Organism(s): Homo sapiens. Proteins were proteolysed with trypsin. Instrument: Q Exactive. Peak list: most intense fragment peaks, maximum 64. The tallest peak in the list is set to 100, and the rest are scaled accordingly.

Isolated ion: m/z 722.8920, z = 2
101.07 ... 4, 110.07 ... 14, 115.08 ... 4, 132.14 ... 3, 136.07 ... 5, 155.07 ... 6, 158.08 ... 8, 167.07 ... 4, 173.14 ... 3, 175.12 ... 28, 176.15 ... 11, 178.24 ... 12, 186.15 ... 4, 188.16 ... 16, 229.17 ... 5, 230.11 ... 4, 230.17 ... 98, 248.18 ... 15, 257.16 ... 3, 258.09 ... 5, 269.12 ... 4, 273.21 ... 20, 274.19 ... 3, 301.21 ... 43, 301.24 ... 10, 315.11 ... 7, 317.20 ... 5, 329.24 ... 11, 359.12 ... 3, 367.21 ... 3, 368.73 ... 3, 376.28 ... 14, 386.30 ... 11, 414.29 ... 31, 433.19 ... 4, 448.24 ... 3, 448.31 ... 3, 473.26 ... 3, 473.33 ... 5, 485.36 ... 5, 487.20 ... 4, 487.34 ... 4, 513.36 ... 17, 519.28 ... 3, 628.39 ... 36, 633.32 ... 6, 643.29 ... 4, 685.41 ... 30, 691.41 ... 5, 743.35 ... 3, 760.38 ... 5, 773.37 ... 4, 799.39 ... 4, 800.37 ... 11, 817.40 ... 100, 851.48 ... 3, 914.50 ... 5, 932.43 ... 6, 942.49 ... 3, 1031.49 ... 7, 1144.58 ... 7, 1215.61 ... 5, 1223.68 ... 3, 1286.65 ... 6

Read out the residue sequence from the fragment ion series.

Taking the precursor at m/z 722.8920 with its charge of 2+, we get a neutral mass of 1443.769 Da.

The y ladder begins at 19.018 (water plus a proton) and is read from the C-terminus:
y1 175.12: +156.10 = R
y2 274.19: +99.07 = V
y ion 760.38: +486.19 = a gap (residues unknown)
y ion 817.40: +57.02 = G
y ion 932.43: +115.03 = D
y ion 1031.49: +99.06 = V
y ion 1144.58: +113.09 = L/I
The gap from the last y ion to the whole peptide (MH+) is 300.20, which corresponds to A with the terminal +229.16

b fragments, read from the N-terminus, starting with one proton (1.007):
b1 301.21: +300.20 = A with the terminal +229.16
b2 414.29: +113.08 = L/I
b3 513.36: +99.07 = V
b4 628.39: +115.03 = D
b5 685.41: +57.02 = G
b7 942.49: +257.08 = maybe C(+57.02) + P; order not shown

From b 942.49, y 274.19 and the neutral mass: 229.10 = maybe Q + T; order not shown

Partial sequence: [TMT6plex]-ALVDG[gap 257.08][gap 229.10]VR. I and L are not distinguished.

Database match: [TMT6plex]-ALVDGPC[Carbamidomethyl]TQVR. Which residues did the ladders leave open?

Gap 257.08 -> PC[Carbamidomethyl] (257.083)
Gap 229.10 -> TQ (229.106)
Peptide mass: 1443.771 Da (calculated).

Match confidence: high, 99%
Annotated peaks: 175.12 -> y1+, 230.11 -> int(TQ), 230.17 -> tag ion, 257.16 -> y2-NH3+, 258.09 -> int(PC[Carbamidomethyl]), 273.21 -> a1+, 274.19 -> y2+, 301.21 -> b1+, 315.11 -> int(GPC[Carbamidomethyl]), 386.30 -> a2+, 414.29 -> b2+, 485.36 -> a3+, 487.20 -> int(PC[Carbamidomethyl]TQ), 513.36 -> b3+, 628.39 -> b4+, 685.41 -> b5+, 743.35 -> y6-NH3+, 760.38 -> y6+, 799.39 -> y7-H2O+, 800.37 -> y7-NH3+, 817.40 -> y7+, 914.50 -> a7+, 932.43 -> y8+, 942.49 -> b7+, 1031.49 -> y9+, 1144.58 -> y10+